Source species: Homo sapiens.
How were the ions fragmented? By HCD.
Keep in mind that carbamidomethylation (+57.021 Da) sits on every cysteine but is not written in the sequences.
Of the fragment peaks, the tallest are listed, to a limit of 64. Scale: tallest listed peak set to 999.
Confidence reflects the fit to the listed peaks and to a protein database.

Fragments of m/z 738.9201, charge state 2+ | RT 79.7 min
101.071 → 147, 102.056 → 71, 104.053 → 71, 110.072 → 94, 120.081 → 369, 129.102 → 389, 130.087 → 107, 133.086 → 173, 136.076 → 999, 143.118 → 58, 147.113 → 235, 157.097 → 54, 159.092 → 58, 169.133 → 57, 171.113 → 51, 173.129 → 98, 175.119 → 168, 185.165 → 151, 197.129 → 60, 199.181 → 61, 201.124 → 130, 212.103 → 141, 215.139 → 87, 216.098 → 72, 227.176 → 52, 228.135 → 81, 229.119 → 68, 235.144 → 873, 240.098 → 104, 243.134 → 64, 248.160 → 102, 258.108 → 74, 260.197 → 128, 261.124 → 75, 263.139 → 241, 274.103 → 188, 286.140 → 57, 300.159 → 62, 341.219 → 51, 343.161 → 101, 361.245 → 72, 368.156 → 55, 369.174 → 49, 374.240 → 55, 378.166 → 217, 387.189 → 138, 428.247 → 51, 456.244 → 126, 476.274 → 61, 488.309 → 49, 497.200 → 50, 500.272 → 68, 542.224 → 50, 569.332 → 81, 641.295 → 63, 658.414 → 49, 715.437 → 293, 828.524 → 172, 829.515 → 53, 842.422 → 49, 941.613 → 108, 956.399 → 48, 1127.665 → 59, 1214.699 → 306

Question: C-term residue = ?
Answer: That is lysine (K).

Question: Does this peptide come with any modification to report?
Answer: The answer is no.

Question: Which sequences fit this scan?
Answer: {"YVSGELIGGLDIIK": 0.99}

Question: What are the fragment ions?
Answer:
imm. Y 136.076
a2 235.144
y1-H2O 129.102
y12 1214.699
y7 715.437
b2 263.139
y1 147.113
internal SGE 274.103
y8 828.524
internal SGEL 387.189
internal LD-CO 201.124
y2 260.197
y9 941.613
y1-NH3 130.087
internal GGLD 343.161
internal EL-CO 215.139
internal IGG 228.135
imm. E 102.056
internal LD 229.119
internal EL 243.134
internal LI-CO 199.181
y11 1127.665
internal IG-CO 143.118
internal GLD 286.140
internal LI 227.176
internal LIGG 341.219
internal IG 171.113
y4 488.309
y6 658.414

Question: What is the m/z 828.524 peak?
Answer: m/z 828.524 represents y8, namely the last 8 residues (IGGLDIIK), charge 1+.